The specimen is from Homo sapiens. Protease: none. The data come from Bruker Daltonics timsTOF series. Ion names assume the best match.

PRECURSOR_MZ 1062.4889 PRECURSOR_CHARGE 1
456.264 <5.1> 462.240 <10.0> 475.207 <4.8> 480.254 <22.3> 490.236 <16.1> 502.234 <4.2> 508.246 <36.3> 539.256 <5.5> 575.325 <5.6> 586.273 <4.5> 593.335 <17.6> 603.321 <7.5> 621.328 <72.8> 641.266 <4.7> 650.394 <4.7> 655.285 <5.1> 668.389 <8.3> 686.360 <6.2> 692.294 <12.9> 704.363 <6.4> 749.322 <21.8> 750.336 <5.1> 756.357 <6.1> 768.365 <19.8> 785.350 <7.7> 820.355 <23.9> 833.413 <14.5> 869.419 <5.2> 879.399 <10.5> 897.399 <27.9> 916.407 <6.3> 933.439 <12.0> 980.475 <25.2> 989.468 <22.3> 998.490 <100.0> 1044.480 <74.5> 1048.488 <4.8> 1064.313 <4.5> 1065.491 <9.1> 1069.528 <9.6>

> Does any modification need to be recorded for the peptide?
Affirmative: oxidation on M7.

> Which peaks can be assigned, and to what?
480.254 is a5, 490.236 is b5-H2O, 508.246 is b5, 593.335 is a6, 603.321 is b6-H2O, 621.328 is b6, 692.294 is y5, 704.363 is b7-CH4SO, 749.322 is y6, 750.336 is y6 isotope, 756.357 is y7-CH4SO, 768.365 is b7, 820.355 is y7, 833.413 is b8-CH4SO, 869.419 is a8, 879.399 is b8-H2O, 897.399 is b8, 933.439 is y8, 998.490 is precursor-CH4SO, 1044.480 is precursor-H2O

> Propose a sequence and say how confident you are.
EIAGHIM[+15.9949]EF (0.99)

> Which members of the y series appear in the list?
y5, y6, y7 and y8.